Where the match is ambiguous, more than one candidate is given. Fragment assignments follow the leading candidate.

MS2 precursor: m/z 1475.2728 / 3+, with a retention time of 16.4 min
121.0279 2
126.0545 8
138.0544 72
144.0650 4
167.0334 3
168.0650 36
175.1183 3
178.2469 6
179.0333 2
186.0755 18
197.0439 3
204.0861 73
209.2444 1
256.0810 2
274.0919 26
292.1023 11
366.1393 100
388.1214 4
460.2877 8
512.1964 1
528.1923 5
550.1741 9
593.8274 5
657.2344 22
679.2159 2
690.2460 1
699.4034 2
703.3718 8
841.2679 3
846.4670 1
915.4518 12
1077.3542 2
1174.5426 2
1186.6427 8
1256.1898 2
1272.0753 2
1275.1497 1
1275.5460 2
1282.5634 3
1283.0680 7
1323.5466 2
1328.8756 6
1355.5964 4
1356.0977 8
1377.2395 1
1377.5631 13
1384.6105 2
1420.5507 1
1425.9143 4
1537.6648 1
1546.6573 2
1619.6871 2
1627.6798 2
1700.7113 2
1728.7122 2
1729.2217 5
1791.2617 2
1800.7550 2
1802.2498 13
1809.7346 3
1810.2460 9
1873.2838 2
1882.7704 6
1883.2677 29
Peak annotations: no ion series assigned
Proposed sequence: no confident match

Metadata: Origin (species): Homo sapiens. Recorded for this sample: run type: pooled QC. Peptides were produced with trypsin as the protease. Acquisition details: instrument Orbitrap Fusion Lumos, fragmentation HCD.